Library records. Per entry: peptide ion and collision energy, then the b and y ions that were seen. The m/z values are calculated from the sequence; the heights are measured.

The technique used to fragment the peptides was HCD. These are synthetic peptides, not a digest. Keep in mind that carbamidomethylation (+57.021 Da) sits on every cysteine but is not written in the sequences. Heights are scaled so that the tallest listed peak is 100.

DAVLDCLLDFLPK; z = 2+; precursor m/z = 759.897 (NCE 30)
147.113[12] "y(1)"
187.071[82] "b(2)"
244.166[100] "y(2)"
286.140[90] "b(3)"
357.250[19] "y(3)"
399.224[9] "b(4)"
504.318[16] "y(4)"
514.251[3] "b(5)"
619.345[21] "y(5)"
732.429[31] "y(6)"
787.365[3] "b(7)"
845.513[12] "y(7)"
1005.544[21] "y(8)"
1120.571[54] "y(9)"
1162.545[2] "b(10)"
1233.655[34] "y(10)"

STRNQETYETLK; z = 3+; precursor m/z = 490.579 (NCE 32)
147.113[46] "y(1)"
189.087[13] "b(2)"
230.119[8] "b(4) 2+"
260.197[27] "y(2)"
294.148[13] "b(5) 2+"
327.179[3] "y(5) 2+"
345.188[14] "b(3)"
358.670[7] "b(6) 2+"
361.245[50] "y(3)"
409.194[3] "b(7) 2+"
459.231[35] "b(4)"
490.287[65] "y(4)"
587.290[63] "b(5)"
641.325[15] "y(10) 2+"
653.350[93] "y(5)"
691.849[11] "y(11) 2+"
716.332[30] "b(6)"
754.398[100] "y(6)"
817.380[11] "b(7)"
883.441[17] "y(7)"

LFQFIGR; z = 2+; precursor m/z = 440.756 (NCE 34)
175.119[12] "y(1)"
232.140[22] "y(2)"
246.650[1] "y(4) 2+"
261.160[12] "b(2)"
310.679[1] "y(5) 2+"
345.224[20] "y(3)"
384.214[1] "y(6) 2+"
389.218[6] "b(3)"
492.293[66] "y(4)"
536.287[1] "b(4)"
620.352[100] "y(5)"
767.420[32] "y(6)"

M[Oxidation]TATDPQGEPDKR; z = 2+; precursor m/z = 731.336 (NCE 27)
175.119[5] "y(1)"
249.090[29] "b(2)"
303.214[31] "y(2)"
320.127[11] "b(3)"
421.175[6] "b(4)"
463.738[10] "y(8) 2+"
515.294[20] "y(4)"
521.252[3] "y(9) 2+"
536.202[46] "b(5)"
571.775[5] "y(10) 2+"
607.294[12] "y(11) 2+"
644.336[3] "y(5)"
657.818[3] "y(12) 2+"
701.358[10] "y(6)"
761.313[3] "b(7)"
926.469[100] "y(8)"
947.378[13] "b(9)"
1041.496[11] "y(9)"
1142.544[15] "y(10)"
1159.457[8] "b(11)"
1213.581[6] "y(11)"

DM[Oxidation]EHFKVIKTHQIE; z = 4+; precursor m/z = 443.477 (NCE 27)
148.060[100] "y(1)"
261.145[10] "y(2)"
263.070[8] "b(2)"
402.671[4] "b(6) 2+"
414.912[5] "y(10) 3+"
452.205[9] "b(7) 2+"
460.598[9] "y(11) 3+"
461.568[12] "b(11) 3+"
484.282[5] "y(8) 2+"
503.612[37] "y(12) 3+"
504.254[81] "b(12) 3+"
529.171[7] "b(4)"
541.949[59] "b(13) 3+"
548.330[4] "y(9) 2+"
552.624[10] "y(13) 3+"
676.240[3] "b(5)"
691.848[7] "b(11) 2+"
755.405[3] "y(6)"
755.877[25] "b(12) 2+"
804.334[4] "b(6)"

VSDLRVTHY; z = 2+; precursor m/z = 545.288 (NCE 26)
182.081[100] "y(1)"
319.140[30] "y(2)"
394.724[49] "y(6) 2+"
454.751[96] "b(8) 2+"
495.754[49] "y(8) 2+"
771.436[53] "b(7)"
903.468[34] "y(7)"
908.495[52] "b(8)"
990.500[37] "y(8)"

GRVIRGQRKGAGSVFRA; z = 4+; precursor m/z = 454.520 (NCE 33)
246.156[7] "y(2)"
246.650[8] "y(4) 2+"
291.695[30] "b(5) 2+"
308.526[18] "b(8) 3+"
313.198[11] "b(3)"
351.225[14] "b(9) 3+"
370.232[7] "b(10) 3+"
393.224[100] "y(3)"
393.911[12] "b(11) 3+"
412.918[20] "b(12) 3+"
441.929[33] "b(13) 3+"
446.754[17] "y(9) 2+"
462.286[21] "b(8) 2+"
474.952[62] "b(14) 3+"
492.293[44] "y(4)"
501.627[16] "y(14) 3+"
523.974[65] "b(15) 3+"
534.650[85] "y(15) 3+"
579.325[54] "y(5)"
617.344[45] "y(12) 2+"
636.346[47] "y(6)"
707.383[11] "y(7)"
764.405[16] "y(8)"
892.500[11] "y(9)"

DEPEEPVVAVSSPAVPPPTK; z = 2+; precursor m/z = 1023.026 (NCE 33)
147.113[2] "y(1)"
245.077[4] "b(2)"
248.160[1] "y(2)"
342.130[2] "b(3)"
345.213[8] "y(3)"
442.266[22] "y(4)"
471.172[5] "b(4)"
539.319[100] "y(5)"
600.215[6] "b(5)"
638.387[3] "y(6)"
697.268[1] "b(6)"
796.336[1] "b(7)"
806.477[6] "y(8)"
893.509[3] "y(9)"
895.404[3] "b(8)"
966.441[2] "b(9)"
980.541[8] "y(10)"
1065.510[1] "b(10)"
1079.609[5] "y(11)"
1150.647[8] "y(12)"
1249.715[4] "y(13)"
1348.783[1] "y(14)"
1445.836[9] "y(15)"

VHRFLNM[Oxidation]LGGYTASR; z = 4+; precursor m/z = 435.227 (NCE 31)
167.098[3] "y(3) 2+"
175.119[33] "y(1)"
217.622[11] "y(4) 2+"
237.135[11] "b(2)"
262.151[51] "y(2)"
270.656[1] "b(4) 2+"
305.494[5] "b(7) 3+"
327.198[3] "b(5) 2+"
333.188[100] "y(3)"
384.219[58] "b(6) 2+"
393.236[4] "b(3)"
434.236[83] "y(4)"
457.737[91] "b(7) 2+"
469.240[2] "b(12) 3+"
514.279[30] "b(8) 2+"
540.304[5] "b(4)"
542.790[31] "b(9) 2+"
571.300[44] "b(10) 2+"
597.299[6] "y(5)"
652.832[2] "b(11) 2+"
653.388[7] "b(5)"
654.321[10] "y(6)"
711.342[7] "y(7)"
767.431[10] "b(6)"
914.466[4] "b(7)"
1027.551[1] "b(8)"
1141.594[7] "b(10)"

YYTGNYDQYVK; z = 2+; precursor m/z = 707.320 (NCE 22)
147.113[12] "y(1)"
246.181[5] "y(2)"
327.134[52] "b(2)"
409.245[5] "y(3)"
428.182[15] "b(3)"
465.222[1] "y(7) 2+"
485.203[2] "b(4)"
493.733[1] "y(8) 2+"
537.303[5] "y(4)"
544.256[21] "y(9) 2+"
599.246[2] "b(5)"
625.788[12] "y(10) 2+"
652.330[11] "y(5)"
762.309[1] "b(6)"
815.393[11] "y(6)"
877.336[2] "b(7)"
929.436[8] "y(7)"
986.458[32] "y(8)"
1005.395[1] "b(8)"
1087.505[100] "y(9)"
1168.458[1] "b(9)"
1250.569[6] "y(10)"
1267.527[3] "b(10)"